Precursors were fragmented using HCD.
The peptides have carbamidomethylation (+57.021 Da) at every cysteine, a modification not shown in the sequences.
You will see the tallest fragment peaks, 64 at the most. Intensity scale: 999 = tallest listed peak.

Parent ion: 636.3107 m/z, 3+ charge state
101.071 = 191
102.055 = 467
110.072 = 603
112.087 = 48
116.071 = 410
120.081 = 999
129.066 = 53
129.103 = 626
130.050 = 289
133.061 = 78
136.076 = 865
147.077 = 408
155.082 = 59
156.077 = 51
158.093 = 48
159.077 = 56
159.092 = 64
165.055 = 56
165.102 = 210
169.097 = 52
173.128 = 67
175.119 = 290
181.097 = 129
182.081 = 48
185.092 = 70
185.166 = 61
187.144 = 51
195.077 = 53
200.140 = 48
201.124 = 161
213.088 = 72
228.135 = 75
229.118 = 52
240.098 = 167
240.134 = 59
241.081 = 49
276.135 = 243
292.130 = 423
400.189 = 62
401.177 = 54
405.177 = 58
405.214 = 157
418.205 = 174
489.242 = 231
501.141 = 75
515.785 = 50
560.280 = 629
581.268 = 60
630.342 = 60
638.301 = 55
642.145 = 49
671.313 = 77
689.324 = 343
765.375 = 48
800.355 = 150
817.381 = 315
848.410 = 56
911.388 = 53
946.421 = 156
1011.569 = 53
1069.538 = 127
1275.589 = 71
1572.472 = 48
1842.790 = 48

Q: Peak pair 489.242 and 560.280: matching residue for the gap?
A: Subtraction gives 71.038, which matches the residue mass of alanine (A) (71.037).

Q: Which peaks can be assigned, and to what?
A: 120.081 -> imm F; 560.280 -> y5; 102.055 -> imm E; 689.324 -> y6; 817.381 -> y7; 175.119 -> y1; 276.135 -> b2; 489.242 -> y4; 101.071 -> imm Q; 418.205 -> y3; 946.421 -> y8; 800.355 -> y7-17; 671.313 -> y6-18; 1275.589 -> y11; 405.177 -> b3; 848.410 -> b7; 638.301 -> y11(2+); 401.177 -> y3-17; 112.087 -> imm R-17; 158.093 -> y1-17

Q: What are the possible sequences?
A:
- FQEKVESLEQEAANER	0.99

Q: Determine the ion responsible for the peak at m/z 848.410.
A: m/z 848.410 = b7; the first 7 residues (FQEKVES), charge 1+.